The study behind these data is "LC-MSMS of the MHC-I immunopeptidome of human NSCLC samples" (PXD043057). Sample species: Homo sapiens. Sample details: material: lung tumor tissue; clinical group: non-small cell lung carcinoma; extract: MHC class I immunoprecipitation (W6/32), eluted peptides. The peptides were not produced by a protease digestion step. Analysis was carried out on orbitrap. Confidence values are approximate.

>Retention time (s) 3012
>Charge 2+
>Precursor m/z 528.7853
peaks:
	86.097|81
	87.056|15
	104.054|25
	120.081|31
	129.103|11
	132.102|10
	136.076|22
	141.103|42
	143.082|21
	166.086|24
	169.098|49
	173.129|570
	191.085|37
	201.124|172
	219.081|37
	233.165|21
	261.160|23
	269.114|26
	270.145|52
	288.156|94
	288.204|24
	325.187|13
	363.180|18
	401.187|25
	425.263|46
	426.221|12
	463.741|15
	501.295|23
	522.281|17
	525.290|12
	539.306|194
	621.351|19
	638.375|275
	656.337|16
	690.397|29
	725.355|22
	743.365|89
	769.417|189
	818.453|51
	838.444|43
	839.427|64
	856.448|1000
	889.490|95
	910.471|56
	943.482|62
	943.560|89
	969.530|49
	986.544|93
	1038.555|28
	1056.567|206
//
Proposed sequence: SLSMVNHRL - confident
Modified residues: none
Formula: C44H77N15O13S
Calculated mass: 1055.5546 Da
Share of listed intensity explained: 77%
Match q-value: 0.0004
Species: Homo sapiens
Observed mass: 1055.556 Da
Fragment annotation: y1 132.102; y2 288.204; y3 425.263; y4 539.306; y5 638.375; y6 769.417; y7 856.448; y8 969.530; b2 201.124; b3 288.156; y4-NH3 522.281; y5-NH3 621.351; y7-H2O 838.444; y7-NH3 839.427; b3-H2O 270.145; b4-H2O 401.187; a2 173.129; precursor 1056.567; internal SM-CO 191.085; internal SM 219.081; imm. L/I 86.097; imm. N 87.056; imm. M 104.054
Probably mixed in: APAQARPTVF [z=2] - y1 166.086; b2 169.098; y6 690.397; y7 818.453; y8 889.490; y9 986.544